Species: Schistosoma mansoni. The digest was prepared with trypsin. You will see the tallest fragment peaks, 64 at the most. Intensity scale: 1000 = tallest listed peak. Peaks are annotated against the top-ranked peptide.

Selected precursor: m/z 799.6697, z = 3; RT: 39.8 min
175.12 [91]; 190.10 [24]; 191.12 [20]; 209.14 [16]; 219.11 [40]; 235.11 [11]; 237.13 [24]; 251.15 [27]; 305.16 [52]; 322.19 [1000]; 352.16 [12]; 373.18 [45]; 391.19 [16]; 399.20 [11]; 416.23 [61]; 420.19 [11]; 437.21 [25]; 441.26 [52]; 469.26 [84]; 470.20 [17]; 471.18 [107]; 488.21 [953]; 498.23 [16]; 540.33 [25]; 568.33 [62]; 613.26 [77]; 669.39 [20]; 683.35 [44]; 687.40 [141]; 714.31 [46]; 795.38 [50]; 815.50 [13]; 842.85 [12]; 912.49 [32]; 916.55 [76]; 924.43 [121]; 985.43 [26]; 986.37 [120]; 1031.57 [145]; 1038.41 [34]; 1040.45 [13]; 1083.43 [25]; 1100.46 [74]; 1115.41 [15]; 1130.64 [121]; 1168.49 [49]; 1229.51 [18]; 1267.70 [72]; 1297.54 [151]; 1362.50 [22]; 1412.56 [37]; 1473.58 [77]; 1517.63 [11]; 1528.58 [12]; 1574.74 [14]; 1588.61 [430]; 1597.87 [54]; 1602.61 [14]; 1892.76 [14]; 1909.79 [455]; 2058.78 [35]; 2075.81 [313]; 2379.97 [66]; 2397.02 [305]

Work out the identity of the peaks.
y1 175.12 | y3^2+ 219.11 | y2-NH3 305.16 | y2 322.19 | b3 373.18 | y3-NH3 420.19 | y3 437.21 | b4-H2O 470.20 | b4-NH3 471.18 | b4 488.21 | int DPER 498.23 | int PERDD 613.26 | b6 714.31 | y6 795.38 | y7 924.43 | b8 985.43 | b17^2+ 1038.41 | b9-NH3 1083.43 | b9 1100.46 | y9 1168.49 | b10 1229.51 | y10 1297.54 | y11 1412.56 | b12 1473.58 | b13 1602.61 | y15-NH3 1892.76 | y15 1909.79 | b17-NH3 2058.78 | b17 2075.81

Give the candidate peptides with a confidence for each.
1. RSEDPERDDEEDENMIDFR [99%]
Likely interfering peptide: AFLHVDTKPGSSLVK [z=2] - b4 469.26 | b5 568.33 | b6 683.35 | y7 687.40 | y8 815.50 | b8 912.49 | y9 916.55 | y10 1031.57 | y11 1130.64 | y12 1267.70